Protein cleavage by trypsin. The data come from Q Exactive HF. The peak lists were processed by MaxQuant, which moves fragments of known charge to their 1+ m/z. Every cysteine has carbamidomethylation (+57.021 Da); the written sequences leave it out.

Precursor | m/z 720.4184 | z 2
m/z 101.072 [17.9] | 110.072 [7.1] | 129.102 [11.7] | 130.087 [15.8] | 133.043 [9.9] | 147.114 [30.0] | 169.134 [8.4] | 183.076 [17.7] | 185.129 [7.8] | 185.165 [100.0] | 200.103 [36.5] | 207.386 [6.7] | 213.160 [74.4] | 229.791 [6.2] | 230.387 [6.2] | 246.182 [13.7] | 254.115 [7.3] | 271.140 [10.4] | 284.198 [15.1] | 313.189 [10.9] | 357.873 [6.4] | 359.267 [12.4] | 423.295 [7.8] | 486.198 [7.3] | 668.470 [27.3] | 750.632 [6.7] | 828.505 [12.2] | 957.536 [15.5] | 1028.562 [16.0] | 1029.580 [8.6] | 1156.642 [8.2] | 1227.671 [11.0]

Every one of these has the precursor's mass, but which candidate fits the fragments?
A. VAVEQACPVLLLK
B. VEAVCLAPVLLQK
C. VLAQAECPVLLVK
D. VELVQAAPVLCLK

C, i.e. VLAQAECPVLLVK.

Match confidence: confident
Labelled peaks:
147.11: y1
246.18: y2
359.27: y3
668.47: y6
828.51: y7
957.54: y8
1156.64: y10
1227.67: y11
213.16: b2
284.20: b3
129.10: y1-H2O
130.09: y1-NH3
185.17: a2
185.13: int LA
200.10: int AQ
271.14: int AQA
313.19: int LAQ
423.30: int PVLL
101.07: imm(Q)
133.04: imm(C(cam))